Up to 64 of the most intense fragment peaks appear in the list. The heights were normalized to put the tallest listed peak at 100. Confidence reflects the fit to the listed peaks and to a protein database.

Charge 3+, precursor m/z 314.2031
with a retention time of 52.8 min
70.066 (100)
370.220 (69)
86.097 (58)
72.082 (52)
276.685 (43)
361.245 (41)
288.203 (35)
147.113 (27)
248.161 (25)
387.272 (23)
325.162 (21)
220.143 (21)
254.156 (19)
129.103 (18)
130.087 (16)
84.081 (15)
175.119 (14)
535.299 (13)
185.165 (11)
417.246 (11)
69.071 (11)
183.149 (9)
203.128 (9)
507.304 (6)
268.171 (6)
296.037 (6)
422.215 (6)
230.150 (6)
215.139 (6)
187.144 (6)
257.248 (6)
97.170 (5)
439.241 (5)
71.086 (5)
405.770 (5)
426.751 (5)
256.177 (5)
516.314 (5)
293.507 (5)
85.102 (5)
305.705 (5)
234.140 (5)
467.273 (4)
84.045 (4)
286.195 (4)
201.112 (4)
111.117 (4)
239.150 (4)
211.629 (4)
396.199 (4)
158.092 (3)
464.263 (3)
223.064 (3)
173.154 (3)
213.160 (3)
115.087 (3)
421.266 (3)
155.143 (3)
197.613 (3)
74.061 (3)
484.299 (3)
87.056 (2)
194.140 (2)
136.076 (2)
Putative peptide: VRNPILTK
Reliability: 99%
Not ruled out: -
Modifications: none; Formula: C42H77N13O11; Calculated monoisotopic mass: 939.5866 Da; Share of listed intensity explained: 56%; Cleavages seen: 7 of 7; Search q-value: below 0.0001; Source protein: Coiled-coil and C2 domain-containing protein 1-like (l(2)gd1, Q9VKJ9); Residues: 795-802; Organism: Drosophila melanogaster; Observed mass: 939.587 Da; Order not fixed by the main ion series: none
Matched peaks: 70.066 [imm P], 72.082 [imm V], 74.061 [y1^2+], 84.081 [imm K-17], 86.097 [imm L/I], 87.056 [imm N], 129.103 [y1-18], 130.087 [y1-17], 147.113 [y1], 187.144 [internal-LT-28], 215.139 [internal-LT], 230.150 [y2-18], 234.140 [b4^2+], 239.150 [b2-17], 248.161 [y2], 256.177 [b2], 286.195 [y5^2+], 361.245 [y3], 370.220 [b3], 421.266 [y7^2+], 467.273 [b4]

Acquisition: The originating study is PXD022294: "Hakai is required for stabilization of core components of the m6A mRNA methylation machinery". The sample derives from Drosophila melanogaster. Experimental condition: strain: S2R+; material: cells; genotype: control knockdown (lacZ dsRNA). Enzyme: trypsin. Spectra were acquired by HCD fragmentation; the instrument was Q Exactive Plus.